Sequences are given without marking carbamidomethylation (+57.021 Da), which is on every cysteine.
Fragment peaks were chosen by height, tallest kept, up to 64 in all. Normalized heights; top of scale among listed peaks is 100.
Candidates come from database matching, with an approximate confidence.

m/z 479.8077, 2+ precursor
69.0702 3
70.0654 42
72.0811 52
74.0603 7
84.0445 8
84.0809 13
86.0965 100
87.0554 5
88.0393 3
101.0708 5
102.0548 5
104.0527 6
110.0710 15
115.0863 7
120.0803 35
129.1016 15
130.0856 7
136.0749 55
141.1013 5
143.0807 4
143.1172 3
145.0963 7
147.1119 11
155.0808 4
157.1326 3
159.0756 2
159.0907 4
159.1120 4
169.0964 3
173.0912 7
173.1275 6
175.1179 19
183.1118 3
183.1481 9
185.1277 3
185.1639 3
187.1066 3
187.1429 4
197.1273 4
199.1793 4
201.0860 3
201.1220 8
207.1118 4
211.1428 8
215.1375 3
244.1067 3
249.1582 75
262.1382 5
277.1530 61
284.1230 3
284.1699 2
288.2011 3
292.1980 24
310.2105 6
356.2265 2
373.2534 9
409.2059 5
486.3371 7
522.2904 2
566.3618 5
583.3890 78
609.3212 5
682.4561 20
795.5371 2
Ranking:
#1 YLVPIVVR (prob. 99%)
Molecular formula: C47H79N11O10
Theoretical neutral mass: 957.6011 Da
Share of listed intensity explained: 69%
Backbone bonds with an ion: 6 of 7
From protein: Uncharacterized protein (ppp4r1l, A0A671U3J2)
Position in protein: 146-153
Organism: Sparus aurata
Measured neutral mass: 957.601 Da
Order not fixed by the main ion series: none
Fragment matches: 86.0965 -> immonium L/I; 583.3890 -> y5; 249.1582 -> a2; 277.1530 -> b2; 136.0749 -> immonium Y; 72.0811 -> immonium V; 70.0654 -> immonium P; 292.1980 -> y5++; 682.4561 -> y6; 175.1179 -> y1; 183.1481 -> internal-PI-CO; 373.2534 -> y3; 211.1428 -> internal-PI; 486.3371 -> y4; 310.2105 -> internal-LVP; 566.3618 -> y5-NH3; 197.1273 -> internal-VP; 795.5371 -> y7; 356.2265 -> y3-NH3

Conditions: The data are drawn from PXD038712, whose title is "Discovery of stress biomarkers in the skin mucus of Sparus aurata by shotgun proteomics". Source species: Sparus aurata. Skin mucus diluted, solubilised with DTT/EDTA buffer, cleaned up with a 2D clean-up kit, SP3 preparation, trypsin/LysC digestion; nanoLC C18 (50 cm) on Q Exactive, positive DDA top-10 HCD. The sample: material: skin mucus; treatment: hypoxia. Protease used: trypsin. The spectra were recorded on Q Exactive.